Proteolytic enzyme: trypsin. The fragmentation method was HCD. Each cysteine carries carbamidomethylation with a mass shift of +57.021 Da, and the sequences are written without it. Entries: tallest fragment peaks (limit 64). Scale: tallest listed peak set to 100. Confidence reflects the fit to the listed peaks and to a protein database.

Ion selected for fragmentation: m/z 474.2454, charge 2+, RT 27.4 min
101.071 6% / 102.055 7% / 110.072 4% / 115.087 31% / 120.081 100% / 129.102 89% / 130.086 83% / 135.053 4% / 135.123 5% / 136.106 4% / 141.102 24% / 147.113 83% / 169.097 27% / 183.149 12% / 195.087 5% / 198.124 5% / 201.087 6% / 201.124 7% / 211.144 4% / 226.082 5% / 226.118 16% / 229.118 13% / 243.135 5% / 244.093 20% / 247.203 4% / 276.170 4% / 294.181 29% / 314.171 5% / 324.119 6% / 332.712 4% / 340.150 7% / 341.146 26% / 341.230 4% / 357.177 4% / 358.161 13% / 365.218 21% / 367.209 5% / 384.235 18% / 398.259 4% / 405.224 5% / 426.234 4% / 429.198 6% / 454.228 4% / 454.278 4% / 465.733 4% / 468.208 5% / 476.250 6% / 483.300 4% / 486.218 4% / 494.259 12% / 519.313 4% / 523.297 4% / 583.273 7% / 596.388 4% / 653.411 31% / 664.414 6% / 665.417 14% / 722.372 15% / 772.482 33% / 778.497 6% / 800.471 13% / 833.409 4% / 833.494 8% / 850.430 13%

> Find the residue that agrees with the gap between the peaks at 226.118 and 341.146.
Observed 115.028, residue mass 115.027, matched to aspartate (D).

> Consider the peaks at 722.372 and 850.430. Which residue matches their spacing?
A gap of 128.058 fits glutamine (Q), residue mass 128.059.

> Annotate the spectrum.
101.071: imm(Q)
102.055: imm(E)
120.081: imm(F)
129.102: y1-18
130.086: y1-17
147.113: y1
198.124: a2
201.087: internal-EA
201.124: internal-DI-28
226.118: b2
229.118: internal-DI
243.135: internal-IE
244.093: internal-QD
276.170: y2-18
294.181: y2
314.171: internal-IEA
324.119: b3-17
340.150: internal-DIE-18
341.146: b3
357.177: internal-QDI
358.161: internal-DIE
365.218: y3
426.234: a4
429.198: internal-DIEA
454.228: b4
465.733: parent-17^2+
476.250: y4-18
486.218: internal-QDIE
494.259: y4
583.273: b5
722.372: y6
833.409: y7-17
850.430: y7

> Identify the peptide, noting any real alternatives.
PQDIEAFK
P(correct): 99%

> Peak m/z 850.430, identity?
m/z 850.430 is identified as y7, representing the last 7 residues (QDIEAFK), charge 1+.

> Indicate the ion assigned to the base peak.
It is imm(F) at m/z 120.081: the immonium ion of phenylalanine.

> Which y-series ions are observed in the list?
y1, y2, y3, y4, y6 and y7.

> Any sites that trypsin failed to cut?
No.